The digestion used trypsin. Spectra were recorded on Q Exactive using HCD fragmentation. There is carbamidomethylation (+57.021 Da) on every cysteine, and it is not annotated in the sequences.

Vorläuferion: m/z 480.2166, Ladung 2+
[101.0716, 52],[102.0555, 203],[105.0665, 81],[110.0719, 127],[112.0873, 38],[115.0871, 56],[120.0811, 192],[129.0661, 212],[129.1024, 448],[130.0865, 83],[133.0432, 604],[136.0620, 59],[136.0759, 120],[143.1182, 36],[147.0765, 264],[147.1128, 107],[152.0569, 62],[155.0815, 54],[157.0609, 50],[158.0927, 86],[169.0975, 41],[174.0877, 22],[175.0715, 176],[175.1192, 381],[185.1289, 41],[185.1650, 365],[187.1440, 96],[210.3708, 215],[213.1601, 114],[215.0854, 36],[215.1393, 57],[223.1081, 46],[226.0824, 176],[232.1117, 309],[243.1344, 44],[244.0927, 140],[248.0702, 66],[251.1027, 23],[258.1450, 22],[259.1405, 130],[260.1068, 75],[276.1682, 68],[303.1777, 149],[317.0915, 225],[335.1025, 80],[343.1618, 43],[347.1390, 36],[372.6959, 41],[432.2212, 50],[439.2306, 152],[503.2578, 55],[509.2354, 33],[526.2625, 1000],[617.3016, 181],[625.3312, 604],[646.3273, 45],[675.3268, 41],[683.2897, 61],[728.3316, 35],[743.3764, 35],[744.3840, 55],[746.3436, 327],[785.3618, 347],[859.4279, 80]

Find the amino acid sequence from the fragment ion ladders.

A precursor at m/z 480.2166 with charge 2+ means a neutral mass of 958.419 Da.

y ions read from the C-terminal end; the starting point is water plus a proton (19.018):
y1 175.1192: +156.1014 = R
y2 276.1682: +101.0490 = T
y3 439.2306: +163.0624 = Y
y4 526.2625: +87.0319 = S
y5 625.3312: +99.0687 = V
y6 785.3618: +160.0306 = C(+57.02)
The gap from the last y ion to the whole peptide (MH+) is 174.06, which corresponds to tentatively S + S

b series, N-terminal end first, starting from the mass of a proton (1.007):
b2 175.0715: +174.0642 = tentatively S + S
b3 335.1025: +160.0310 = C(+57.02)

These steps get as far as <gap 174.0642>CVSYTR, leaving the gaps open.

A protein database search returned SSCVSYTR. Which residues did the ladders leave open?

SS weighs 174.064, for the gap of 174.0642.
Total: 958.418 Da calculated, 958.419 Da from the precursor.

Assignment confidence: 99%
Peak assignments: 175.1192 (y(1)) | 276.1682 (y(2)) | 439.2306 (y(3)) | 526.2625 (y(4)) | 625.3312 (y(5)) | 785.3618 (y(6)) | 175.0715 (b(2)) | 335.1025 (b(3)) | 158.0927 (y(1)-NH3) | 259.1405 (y(2)-NH3) | 509.2354 (y(4)-NH3) | 157.0609 (b(2)-H2O) | 317.0915 (b(3)-H2O) | 147.0765 (a(2)) | 223.1081 (internal SY-CO) | 232.1117 (internal CV-CO) | 248.0702 (internal SC) | 251.1027 (internal SY) | 260.1068 (internal CV) | 347.1390 (internal SCV) | 112.0873 (imm R-NH3) | 133.0432 (imm C(cam)) | 136.0759 (imm Y)
Probably co-isolated: VLENAEGAR (2+), giving 213.1601 (b(2)) | 303.1777 (y(3)) | 432.2212 (y(4)) | 503.2578 (y(5)) | 617.3016 (y(6)) | 746.3436 (y(7)) | 859.4279 (y(8))